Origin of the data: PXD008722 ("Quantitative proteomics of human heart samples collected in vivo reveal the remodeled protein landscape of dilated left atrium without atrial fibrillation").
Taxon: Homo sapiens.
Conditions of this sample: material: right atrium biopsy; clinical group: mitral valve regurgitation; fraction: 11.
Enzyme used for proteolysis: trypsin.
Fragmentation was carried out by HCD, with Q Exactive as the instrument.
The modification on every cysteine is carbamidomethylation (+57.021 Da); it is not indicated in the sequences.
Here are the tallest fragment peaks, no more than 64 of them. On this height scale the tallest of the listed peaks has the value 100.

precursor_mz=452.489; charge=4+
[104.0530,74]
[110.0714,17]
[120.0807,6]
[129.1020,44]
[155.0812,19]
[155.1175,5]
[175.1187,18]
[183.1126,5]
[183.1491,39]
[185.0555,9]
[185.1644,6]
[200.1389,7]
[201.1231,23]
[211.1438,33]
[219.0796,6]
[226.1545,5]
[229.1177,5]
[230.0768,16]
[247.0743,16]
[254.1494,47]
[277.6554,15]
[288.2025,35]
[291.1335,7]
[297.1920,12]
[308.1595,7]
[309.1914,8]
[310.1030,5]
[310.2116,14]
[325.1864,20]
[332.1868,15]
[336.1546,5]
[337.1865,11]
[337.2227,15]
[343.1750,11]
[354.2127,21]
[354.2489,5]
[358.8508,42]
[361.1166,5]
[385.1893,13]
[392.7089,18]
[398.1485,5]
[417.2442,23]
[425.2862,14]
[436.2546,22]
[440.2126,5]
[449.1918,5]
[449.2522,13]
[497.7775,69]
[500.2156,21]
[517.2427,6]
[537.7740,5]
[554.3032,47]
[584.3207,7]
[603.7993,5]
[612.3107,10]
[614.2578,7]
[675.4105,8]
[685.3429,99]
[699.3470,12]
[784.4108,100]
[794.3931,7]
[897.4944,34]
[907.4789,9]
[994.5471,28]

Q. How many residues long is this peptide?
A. Peptide length = 16 residues.

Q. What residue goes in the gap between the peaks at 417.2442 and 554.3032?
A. A gap of 137.0590 fits histidine (H), residue mass 137.0589.

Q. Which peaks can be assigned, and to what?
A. 175.1187 = y1 | 288.2025 = y2 | 417.2442 = y3 | 554.3032 = y4 | 277.6554 = y4(2+) | 685.3429 = y5 | 343.1750 = y5(2+) | 229.1177 = y5(3+) | 784.4108 = y6 | 392.7089 = y6(2+) | 897.4944 = y7 | 449.2522 = y7(2+) | 994.5471 = y8 | 497.7775 = y8(2+) | 332.1868 = y8(3+) | 612.3107 = y10(2+) | 200.1389 = b2 | 297.1920 = b3 | 354.2127 = b4 | 584.3207 = b6 | 699.3470 = b7 | 603.7993 = y10-NH3(2+) | 183.1126 = b2-NH3 | 337.1865 = b4-NH3 | 436.2546 = b5-NH3 | 155.0812 = internal PG | 183.1491 = internal PL-CO | 211.1438 = internal PL | 219.0796 = internal MD-CO | 230.0768 = internal DN | 247.0743 = internal MD | 254.1494 = internal PGV | 310.2116 = internal PLV | 325.1864 = internal NPL | 361.1166 = internal MDN | 385.1893 = internal PGVM | 398.1485 = internal MHQ[Deamidated] | 440.2126 = internal DNPL | 500.2156 = internal PGVMD | 614.2578 = internal PGVMDN | 104.0530 = Imm-M | 110.0714 = Imm-H

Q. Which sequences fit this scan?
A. KAPGVMDNPLVMHQ[Deamidated]LR (confidence 99%)

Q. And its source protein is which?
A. Myosin-6 (MYH6, P13533), residues 681 to 696.

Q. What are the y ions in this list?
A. y1, y2, y3, y4, y5, y6, y7, y8 and y10.

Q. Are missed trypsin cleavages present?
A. The missed-cleavage count is 1, with no cut after K1.